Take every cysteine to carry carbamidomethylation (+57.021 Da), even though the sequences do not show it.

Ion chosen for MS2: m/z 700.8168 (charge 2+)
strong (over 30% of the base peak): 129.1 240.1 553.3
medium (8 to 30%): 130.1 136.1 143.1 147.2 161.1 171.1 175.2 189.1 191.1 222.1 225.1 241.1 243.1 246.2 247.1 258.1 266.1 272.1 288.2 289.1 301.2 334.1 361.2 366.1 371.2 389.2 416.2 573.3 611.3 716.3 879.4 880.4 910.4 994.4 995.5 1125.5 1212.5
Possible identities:
- TSSMDYYHQLR: very strong
PTMs: none
Chemical formula: C60H89N17O20S
Monoisotopic mass: 1399.6190 Da
Backbone bonds with an ion: 9 of 10
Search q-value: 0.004
Source protein: Bifunctional aspartokinase/homoserine dehydrogenase 1 (thrA, P00561)
Residues: 583-593
Organism: Escherichia coli
Precursor neutral mass: 1399.619 Da
Peptide ends: one end was not made by the enzyme
Annotated peaks:
y4 553.3
y1 175.2
y6 879.4
y7 994.4
b2-H2O 171.1
immonium Y 136.1
b3-H2O 258.1
y5 716.3
y3 416.2
y2 288.2
a2 161.1
y7+i 995.5
b4-H2O 389.2
y9 1212.5
y6+i 880.4
b2 189.1
y8 1125.5

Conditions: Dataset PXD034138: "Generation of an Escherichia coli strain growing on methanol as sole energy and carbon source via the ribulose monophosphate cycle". Organism(s): Escherichia coli. Proteolysis: trypsin. MS used: Orbitrap Fusion Lumos. MS2 resolution: low (0.5 m/z tolerance).